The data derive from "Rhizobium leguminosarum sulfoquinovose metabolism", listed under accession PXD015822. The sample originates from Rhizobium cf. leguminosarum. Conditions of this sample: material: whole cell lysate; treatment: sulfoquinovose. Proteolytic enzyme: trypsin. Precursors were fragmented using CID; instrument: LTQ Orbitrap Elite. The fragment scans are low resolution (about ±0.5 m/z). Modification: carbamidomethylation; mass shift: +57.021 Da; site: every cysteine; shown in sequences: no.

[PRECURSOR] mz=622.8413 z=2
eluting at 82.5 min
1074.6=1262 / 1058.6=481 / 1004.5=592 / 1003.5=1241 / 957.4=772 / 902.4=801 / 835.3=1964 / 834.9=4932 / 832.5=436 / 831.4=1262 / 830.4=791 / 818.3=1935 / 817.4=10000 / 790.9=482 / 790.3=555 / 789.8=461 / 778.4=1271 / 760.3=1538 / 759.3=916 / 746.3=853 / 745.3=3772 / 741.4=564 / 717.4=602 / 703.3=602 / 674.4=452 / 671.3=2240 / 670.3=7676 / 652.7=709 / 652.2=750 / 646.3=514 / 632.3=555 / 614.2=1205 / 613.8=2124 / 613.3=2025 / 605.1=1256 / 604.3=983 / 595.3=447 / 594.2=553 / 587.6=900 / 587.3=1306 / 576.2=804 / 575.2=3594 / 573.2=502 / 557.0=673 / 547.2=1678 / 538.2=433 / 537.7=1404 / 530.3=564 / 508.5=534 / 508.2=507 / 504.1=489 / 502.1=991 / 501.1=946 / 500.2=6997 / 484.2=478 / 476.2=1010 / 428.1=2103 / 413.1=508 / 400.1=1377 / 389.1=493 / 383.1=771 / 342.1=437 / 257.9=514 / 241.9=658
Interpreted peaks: y4 500.2 | y5 +L 613.3 | y6 +G 670.3 | y7 +F 817.4 | y8 +W 1003.5 | y8 2+ 502.1 | y9 +A 1074.6 | y9 2+ 537.7 | b4 428.1 | b5 +F 575.2 | b6 +G 632.3 | b7 +L 745.3 | a5 547.2 | a6 604.3 | a7 717.4 | a4 or y7-H2O 2+ 400.1 | parent-H2O 2+ 613.8 | y4 M+1 501.1 | b5 M+1 576.2 | y6 M+1 671.3 | b7 M+1 746.3 | y7 M+1 818.3 | y8 M+1 1004.5
Match: VAAWFGLPVER
Confidence in the match: 0.99
Alternative assignments: nothing close
Modified residues: none | Chemical formula: C60H89N15O14 | Precursor error: -2.6 ppm